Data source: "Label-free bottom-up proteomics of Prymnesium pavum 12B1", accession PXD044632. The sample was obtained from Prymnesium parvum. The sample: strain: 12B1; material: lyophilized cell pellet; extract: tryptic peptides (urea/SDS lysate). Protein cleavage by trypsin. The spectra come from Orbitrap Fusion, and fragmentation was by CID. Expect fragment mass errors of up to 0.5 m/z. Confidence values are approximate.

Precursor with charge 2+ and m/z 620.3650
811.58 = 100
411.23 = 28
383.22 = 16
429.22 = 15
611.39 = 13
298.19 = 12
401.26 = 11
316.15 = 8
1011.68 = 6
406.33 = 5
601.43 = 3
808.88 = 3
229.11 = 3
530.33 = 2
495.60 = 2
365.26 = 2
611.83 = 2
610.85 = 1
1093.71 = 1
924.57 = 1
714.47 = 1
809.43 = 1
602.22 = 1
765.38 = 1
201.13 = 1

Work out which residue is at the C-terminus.
Residue: lysine (K).

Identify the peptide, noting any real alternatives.
IDSIPIANGVIK
P(correct): 0.99

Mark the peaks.
530.33 = y(5) | 601.43 = y(6) | 811.58 = y(8) | 406.33 = y(8)^2 | 1011.68 = y(10) | 229.11 = b(2) | 316.15 = b(3) | 429.22 = b(4) | 1093.71 = b(11) | 298.19 = b(3)-H2O | 411.23 = b(4)-H2O | 201.13 = a(2) | 401.26 = a(4)